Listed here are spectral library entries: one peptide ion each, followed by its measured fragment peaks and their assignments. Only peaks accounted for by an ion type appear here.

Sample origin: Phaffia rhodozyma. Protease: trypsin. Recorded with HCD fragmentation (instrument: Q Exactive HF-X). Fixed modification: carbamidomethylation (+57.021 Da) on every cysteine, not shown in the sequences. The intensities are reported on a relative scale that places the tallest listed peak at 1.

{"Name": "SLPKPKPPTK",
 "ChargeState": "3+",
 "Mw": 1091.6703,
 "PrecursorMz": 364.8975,
 "masses": [129.102, 130.086, 147.113, 173.128, 183.113, 201.123, 221.637, 298.193, 334.211, 345.213, 398.258, 442.266, 446.784, 451.302, 667.413],
 "heights": [0.523, 0.058, 0.120, 1.000, 0.025, 0.257, 0.025, 0.028, 0.031, 0.026, 0.027, 0.218, 0.082, 0.032, 0.338],
 "label": ["y1-H2O", "y1-NH3", "y1", "a2", "b2-H2O", "b2", "y4 2+", "y8 3+", "y6 2+", "y3", "y7 2+", "y4", "y8 2+", "int PKPK", "y6"]}
ID confidence: secure

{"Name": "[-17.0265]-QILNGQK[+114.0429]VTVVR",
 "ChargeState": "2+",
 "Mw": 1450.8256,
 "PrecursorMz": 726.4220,
 "masses": [175.119, 197.129, 274.187, 285.156, 338.208, 373.255, 474.304, 500.800, 509.270, 549.311, 573.372, 815.510, 1000.590, 1114.638],
 "heights": [1.000, 0.175, 0.460, 0.196, 0.209, 0.341, 0.990, 0.223, 0.249, 0.166, 0.760, 0.547, 0.459, 0.262],
 "label": ["y1", "a2", "y2", "int LNG", "b3", "y3", "y4", "y8 2+", "b5", "y9-NH3 2+", "y5", "y6", "y8", "y9"]}
ID confidence: secure

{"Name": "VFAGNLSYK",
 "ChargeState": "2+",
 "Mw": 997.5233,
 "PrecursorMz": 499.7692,
 "masses": [120.081, 129.102, 130.086, 136.076, 147.113, 173.128, 191.118, 201.123, 219.113, 219.149, 228.134, 243.109, 247.144, 310.175, 356.192, 397.207, 510.293, 624.334, 681.356, 734.379, 752.393, 899.463],
 "heights": [1.000, 0.222, 0.055, 0.050, 0.130, 0.136, 0.101, 0.088, 0.064, 0.992, 0.036, 0.100, 0.297, 0.101, 0.031, 0.212, 0.064, 0.030, 0.266, 0.032, 0.917, 0.298],
 "label": ["imm(F)", "y1-H2O", "y1-NH3", "imm(Y)", "y1", "int LS-CO", "int FA-CO", "int LS", "int FA", "a2", "int NL", "int AGN", "b2", "y2", "int AGNL", "y3", "y4", "y5", "y6", "y7-H2O", "y7", "y8"]}
ID confidence: secure

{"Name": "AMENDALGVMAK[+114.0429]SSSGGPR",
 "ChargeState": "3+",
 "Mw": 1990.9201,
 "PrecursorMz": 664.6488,
 "masses": [127.087, 155.081, 175.090, 175.119, 203.085, 272.172, 288.136, 301.113, 386.213, 445.223, 473.246, 480.746, 546.266, 560.274, 624.309, 647.311, 889.447, 960.485, 1091.526, 1247.614],
 "heights": [0.915, 0.077, 1.000, 0.093, 0.326, 0.103, 0.094, 0.135, 0.106, 0.195, 0.141, 0.099, 0.185, 0.222, 0.124, 0.813, 0.200, 0.344, 0.409, 0.325],
 "label": ["int GP-CO", "int GP", "a2", "y1", "b2", "y2", "int GVM", "int NDA", "y4", "y8 2+", "y5", "y9 2+", "y10 2+", "y6", "y12 2+", "y7", "y8", "y9", "y10", "y12"]}
ID confidence: secure